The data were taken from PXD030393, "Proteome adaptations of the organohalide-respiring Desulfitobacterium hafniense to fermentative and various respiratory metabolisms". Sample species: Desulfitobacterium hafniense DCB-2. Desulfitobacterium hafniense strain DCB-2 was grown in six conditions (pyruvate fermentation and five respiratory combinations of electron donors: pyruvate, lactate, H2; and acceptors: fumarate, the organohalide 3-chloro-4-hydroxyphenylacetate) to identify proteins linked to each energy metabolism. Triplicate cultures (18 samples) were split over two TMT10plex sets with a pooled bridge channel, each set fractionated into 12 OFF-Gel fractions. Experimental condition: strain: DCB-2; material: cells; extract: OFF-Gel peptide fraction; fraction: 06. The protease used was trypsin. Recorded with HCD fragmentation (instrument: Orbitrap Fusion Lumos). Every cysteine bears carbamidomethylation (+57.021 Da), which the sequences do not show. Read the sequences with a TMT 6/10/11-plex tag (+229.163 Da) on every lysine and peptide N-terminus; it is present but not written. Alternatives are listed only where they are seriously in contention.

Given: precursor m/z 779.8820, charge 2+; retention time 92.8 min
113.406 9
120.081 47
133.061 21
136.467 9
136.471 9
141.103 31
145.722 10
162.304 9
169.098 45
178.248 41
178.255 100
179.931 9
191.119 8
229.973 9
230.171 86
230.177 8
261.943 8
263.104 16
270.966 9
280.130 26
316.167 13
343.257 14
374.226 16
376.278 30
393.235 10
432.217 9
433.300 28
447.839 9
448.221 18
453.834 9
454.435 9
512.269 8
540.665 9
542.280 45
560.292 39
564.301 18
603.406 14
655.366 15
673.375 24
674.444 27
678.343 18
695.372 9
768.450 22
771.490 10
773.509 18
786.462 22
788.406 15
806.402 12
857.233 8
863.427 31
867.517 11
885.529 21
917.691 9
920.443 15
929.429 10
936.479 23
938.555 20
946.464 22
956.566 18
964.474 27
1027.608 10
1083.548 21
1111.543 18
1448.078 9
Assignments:
| m/z | ion |
|---|---|
| 133.061 | y1 |
| 280.130 | y2 |
| 448.221 | y4 |
| 393.235 | b1 |
| 564.301 | b3 |
| 678.343 | b4 |
| 806.402 | b5 |
| 863.427 | b6 |
| 964.474 | b7 |
| 1111.543 | b8 |
| 263.104 | y2-NH3 |
| 946.464 | b7-H2O |
| 936.479 | a7 |
| 1083.548 | a8 |
| 316.167 | int FPA |
| 120.081 | imm. F |
| 230.171 | tag ion |
Suggested sequence: YGNNQGTFPAFN
Probability: 99%
Close rivals: none in contention
Theoretical neutral mass: 1557.7415 Da
Error: +5.1 ppm
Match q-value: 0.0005
Protein match: Uncharacterized protein (Dhaf_2184, B8FSK7)
Species: Desulfitobacterium hafniense
Precursor neutral mass: 1557.749 Da
Cleavage: one end was not made by the enzyme
Residues the ladder does not order: G2-N3, P9-A10